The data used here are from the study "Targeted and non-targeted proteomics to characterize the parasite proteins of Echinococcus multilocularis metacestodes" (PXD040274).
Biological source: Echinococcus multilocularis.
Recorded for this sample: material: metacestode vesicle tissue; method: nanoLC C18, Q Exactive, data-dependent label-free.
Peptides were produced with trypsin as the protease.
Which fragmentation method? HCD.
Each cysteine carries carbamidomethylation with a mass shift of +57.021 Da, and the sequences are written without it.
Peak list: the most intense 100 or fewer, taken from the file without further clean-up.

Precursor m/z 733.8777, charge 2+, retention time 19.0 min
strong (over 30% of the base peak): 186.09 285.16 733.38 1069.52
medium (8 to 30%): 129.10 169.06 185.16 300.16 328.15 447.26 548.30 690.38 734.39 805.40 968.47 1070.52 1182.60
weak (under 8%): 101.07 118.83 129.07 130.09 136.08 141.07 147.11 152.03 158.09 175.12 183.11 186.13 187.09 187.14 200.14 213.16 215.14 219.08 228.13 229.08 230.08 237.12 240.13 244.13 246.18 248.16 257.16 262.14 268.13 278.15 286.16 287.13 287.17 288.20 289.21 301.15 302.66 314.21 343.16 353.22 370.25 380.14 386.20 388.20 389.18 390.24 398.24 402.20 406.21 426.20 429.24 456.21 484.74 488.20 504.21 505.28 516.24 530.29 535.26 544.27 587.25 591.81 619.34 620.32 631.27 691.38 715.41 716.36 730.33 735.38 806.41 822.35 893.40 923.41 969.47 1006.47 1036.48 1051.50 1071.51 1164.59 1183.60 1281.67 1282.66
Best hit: GQVITYDAATGKDK
How sure: 0.99
Molecular formula: C63H103N17O23
Monoisotopic mass: 1465.7413 Da
Precursor mass error: -0.3 ppm
Share of listed intensity explained: 69%
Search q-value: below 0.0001
Residues the ladder does not order: G1-Q2
Marked peaks:
- imm(Q), 101.07
- y1-H2O, 129.10
- y1-NH3, 130.09
- imm(Y), 136.08
- y1, 147.11
- a2, 158.09
- b2-NH3, 169.06
- int. VI-CO, 185.16
- b2, 186.09
- int. GK, 186.13
- b2 isotope, 187.09
- int. IT-CO, 187.14
- int. QV-CO, 200.14
- int. VI, 213.16
- int. IT, 215.14
- int. QV, 228.13
- y2-H2O, 244.13
- a3, 257.16
- y2, 262.14
- b3-NH3, 268.13
- b3, 285.16
- b3 isotope, 286.16
- int. TGK, 287.17
- int. GKD, 301.15
- int. VIT, 314.21
- a4, 370.25
- int. TYD, 380.14
- y3, 390.24
- b4, 398.24
- int. TGKD, 402.20
- y4-H2O, 429.24
- y4, 447.26
- y9²⁺, 484.74
- y5-H2O, 530.29
- y10²⁺, 535.26
- y5, 548.30
- y11²⁺, 591.81
- y6, 619.34
- y7, 690.38
- y7 isotope, 691.38
- y8, 805.40
- y8 isotope, 806.41
- y9, 968.47
- y9 isotope, 969.47
- y10-H2O, 1051.50
- y10, 1069.52
- y10 isotope, 1070.52
- y11-H2O, 1164.59
- y11, 1182.60
- y11 isotope, 1183.60
- y12, 1281.67
- y12 isotope, 1282.66